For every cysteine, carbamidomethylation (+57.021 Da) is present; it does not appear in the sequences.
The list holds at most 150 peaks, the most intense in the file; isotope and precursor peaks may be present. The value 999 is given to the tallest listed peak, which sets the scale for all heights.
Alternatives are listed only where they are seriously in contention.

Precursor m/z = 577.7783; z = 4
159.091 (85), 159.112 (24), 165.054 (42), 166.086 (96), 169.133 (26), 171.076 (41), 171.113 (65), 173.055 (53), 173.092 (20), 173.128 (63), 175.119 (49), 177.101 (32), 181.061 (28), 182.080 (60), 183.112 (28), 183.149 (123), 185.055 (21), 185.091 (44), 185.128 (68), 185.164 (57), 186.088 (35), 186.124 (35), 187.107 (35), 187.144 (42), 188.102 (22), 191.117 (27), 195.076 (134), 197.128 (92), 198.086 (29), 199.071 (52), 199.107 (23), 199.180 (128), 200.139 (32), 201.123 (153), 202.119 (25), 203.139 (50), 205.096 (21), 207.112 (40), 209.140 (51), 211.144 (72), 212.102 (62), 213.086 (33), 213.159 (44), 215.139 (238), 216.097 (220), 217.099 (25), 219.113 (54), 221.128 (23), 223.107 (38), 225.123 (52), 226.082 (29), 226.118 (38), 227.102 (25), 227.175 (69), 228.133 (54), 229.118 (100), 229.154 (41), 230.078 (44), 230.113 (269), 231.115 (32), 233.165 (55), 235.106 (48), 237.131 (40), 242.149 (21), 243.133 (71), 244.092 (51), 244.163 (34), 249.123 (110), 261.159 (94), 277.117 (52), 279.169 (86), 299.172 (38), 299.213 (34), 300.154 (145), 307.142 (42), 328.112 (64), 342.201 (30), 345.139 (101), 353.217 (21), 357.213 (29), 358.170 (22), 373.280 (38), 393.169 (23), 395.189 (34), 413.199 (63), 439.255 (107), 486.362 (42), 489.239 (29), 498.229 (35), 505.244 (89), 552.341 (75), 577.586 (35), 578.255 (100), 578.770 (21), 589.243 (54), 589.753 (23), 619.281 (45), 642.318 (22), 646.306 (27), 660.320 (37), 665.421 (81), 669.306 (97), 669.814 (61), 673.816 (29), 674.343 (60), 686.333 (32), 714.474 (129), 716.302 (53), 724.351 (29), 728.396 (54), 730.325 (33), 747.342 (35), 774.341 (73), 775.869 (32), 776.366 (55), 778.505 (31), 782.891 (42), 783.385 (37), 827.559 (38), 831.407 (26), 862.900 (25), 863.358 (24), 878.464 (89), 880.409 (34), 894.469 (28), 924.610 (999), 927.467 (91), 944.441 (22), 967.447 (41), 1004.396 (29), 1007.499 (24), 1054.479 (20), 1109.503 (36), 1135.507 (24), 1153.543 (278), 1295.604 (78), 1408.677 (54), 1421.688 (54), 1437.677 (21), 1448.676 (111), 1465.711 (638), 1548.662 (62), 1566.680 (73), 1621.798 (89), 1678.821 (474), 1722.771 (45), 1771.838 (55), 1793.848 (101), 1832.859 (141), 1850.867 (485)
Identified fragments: none
Hits: no reliable match
Precursor neutral mass: 2307.084 Da

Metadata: The sample was prepared from Mus musculus. The protease used was trypsin. The peptides were measured on timsTOF. Fragment m/z values are singly charged equivalents where a charge could be assigned, and as recorded otherwise.